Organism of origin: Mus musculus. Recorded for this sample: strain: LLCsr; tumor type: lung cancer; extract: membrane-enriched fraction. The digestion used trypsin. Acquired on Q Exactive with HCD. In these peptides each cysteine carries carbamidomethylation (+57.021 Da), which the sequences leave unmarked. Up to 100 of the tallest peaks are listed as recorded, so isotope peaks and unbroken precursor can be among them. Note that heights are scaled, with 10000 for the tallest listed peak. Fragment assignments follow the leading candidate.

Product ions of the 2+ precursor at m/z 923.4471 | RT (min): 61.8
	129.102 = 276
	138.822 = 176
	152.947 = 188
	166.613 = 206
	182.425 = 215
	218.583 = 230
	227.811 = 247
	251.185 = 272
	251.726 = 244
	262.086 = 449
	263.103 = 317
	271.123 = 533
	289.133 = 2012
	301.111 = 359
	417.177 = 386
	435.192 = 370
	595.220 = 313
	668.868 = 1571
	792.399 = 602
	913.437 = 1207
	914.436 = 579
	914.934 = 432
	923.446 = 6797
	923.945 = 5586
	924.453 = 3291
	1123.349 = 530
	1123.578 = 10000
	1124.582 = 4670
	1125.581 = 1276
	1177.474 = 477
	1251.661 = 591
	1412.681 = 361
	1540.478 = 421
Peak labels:
| m/z | ion |
|---|---|
| 913.437 | y8 |
| 1123.578 | y10 |
| 1251.661 | y11 |
| 792.399 | y14++ |
| 263.103 | b2 |
| 435.192 | b4 |
| 595.220 | b5 |
| 417.177 | b4-H2O |
| 923.446 | p++ |
| 262.086 | int. TC |
| 289.133 | int. CK |
| 914.436 | y8 13C |
| 923.945 | p++ 13C |
| 924.453 | p++ 13C2 |
| 1124.582 | y10 13C |
| 1125.581 | y10 13C2 |
Peptide call: FDATCKPLASTTQYSR
Conf.: fairly confident, 90%
Close rivals: none found
PTMs: only the fixed ones; Chemical formula: C79H124N22O27S; Calculated mass: 1844.8727 Da; Mass error: +3.8 ppm; Protein: Myoferlin (Myof, Q69ZN7); Residues: 593-608